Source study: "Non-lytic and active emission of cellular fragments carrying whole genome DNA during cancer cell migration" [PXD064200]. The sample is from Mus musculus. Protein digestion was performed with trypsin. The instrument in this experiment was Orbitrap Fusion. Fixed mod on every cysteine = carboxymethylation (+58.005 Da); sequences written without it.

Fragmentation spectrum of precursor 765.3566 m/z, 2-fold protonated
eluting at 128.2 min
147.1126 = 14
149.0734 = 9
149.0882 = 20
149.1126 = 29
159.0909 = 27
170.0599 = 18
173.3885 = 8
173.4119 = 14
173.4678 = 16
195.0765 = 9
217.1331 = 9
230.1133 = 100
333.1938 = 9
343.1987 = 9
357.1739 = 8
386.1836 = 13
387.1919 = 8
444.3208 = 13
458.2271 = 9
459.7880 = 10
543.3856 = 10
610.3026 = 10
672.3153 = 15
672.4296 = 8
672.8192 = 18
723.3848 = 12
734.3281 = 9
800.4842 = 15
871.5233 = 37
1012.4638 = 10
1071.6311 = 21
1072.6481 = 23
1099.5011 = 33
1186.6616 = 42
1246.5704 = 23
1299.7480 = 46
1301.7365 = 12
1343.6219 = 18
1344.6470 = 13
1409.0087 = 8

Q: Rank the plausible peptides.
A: WPFSSSDLYNWK (near certain, 99%)

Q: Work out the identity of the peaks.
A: y1+ = 147.1126, imm(W) = 159.0909, y2+ = 333.1938, y4+ = 610.3026, y11++ = 672.3153, y11++ 13C = 672.8192, y5+ = 723.3848, y8+ = 1012.4638, y9+ = 1099.5011, y10+ = 1246.5704, y11+ = 1343.6219

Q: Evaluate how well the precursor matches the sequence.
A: A theoretical m/z of 765.3566 puts the error at 0.0 ppm.

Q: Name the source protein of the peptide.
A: Gag-Pol polyprotein (gag-pro-pol, G4V4Z1), residues 226 to 237; number of other genes with the same peptide: 14.

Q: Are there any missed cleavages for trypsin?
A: None.

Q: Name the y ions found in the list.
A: y1, y2, y4, y5, y8, y9, y10 and y11.